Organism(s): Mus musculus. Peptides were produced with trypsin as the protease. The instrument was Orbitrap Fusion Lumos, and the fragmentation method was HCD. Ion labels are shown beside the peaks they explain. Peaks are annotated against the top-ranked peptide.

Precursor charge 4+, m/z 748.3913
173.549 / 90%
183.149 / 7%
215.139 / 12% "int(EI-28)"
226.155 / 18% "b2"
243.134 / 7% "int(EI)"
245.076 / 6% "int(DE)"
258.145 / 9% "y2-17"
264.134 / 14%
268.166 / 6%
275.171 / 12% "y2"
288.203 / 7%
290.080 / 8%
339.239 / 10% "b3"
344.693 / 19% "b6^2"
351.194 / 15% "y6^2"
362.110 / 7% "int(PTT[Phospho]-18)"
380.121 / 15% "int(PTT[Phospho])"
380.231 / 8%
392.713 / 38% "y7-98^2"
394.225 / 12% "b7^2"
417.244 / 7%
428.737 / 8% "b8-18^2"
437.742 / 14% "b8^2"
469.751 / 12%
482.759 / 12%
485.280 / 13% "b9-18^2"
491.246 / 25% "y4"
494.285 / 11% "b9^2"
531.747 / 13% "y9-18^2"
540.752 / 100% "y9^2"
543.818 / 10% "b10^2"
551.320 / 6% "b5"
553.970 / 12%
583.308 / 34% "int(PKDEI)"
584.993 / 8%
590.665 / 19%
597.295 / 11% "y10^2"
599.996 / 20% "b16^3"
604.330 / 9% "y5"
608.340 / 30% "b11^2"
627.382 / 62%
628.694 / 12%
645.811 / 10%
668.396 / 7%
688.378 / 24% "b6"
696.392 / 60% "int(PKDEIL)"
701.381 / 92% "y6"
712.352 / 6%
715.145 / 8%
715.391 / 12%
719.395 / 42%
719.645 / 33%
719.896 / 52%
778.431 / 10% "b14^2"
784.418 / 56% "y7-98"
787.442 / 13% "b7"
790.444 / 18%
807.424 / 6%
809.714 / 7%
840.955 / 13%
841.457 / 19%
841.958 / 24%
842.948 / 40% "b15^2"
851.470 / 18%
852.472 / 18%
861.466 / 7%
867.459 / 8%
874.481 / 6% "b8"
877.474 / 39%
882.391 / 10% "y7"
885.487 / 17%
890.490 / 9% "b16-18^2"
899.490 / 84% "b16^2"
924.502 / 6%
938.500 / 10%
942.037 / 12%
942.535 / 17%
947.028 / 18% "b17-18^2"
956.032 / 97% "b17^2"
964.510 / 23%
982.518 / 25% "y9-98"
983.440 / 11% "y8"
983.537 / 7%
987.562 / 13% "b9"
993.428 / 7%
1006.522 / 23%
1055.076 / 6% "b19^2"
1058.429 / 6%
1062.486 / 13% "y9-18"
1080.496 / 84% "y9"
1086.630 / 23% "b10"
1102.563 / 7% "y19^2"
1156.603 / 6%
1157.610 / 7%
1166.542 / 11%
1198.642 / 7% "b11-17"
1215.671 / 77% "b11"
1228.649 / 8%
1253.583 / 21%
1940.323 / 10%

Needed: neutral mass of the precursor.
2989.536 Da; that is (m/z − 1.00728) times 4.

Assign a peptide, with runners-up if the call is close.
- KPLPDHVSIVEPKDEILPTT[Phospho]PISEQK | 0.99

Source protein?
Small ribosomal subunit protein uS3 (Rps3, P62908), residues 202 to 227.

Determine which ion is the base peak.
mz=540.752; ion=y9^2; description=the last 9 residues (PTTPISEQK), charge 2+

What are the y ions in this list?
y2, y4, y5, y6, y7, y8, y9, y10 and y19.

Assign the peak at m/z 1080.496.
Identity of m/z 1080.496: y9 - the last 9 residues (PTTPISEQK), charge 1+.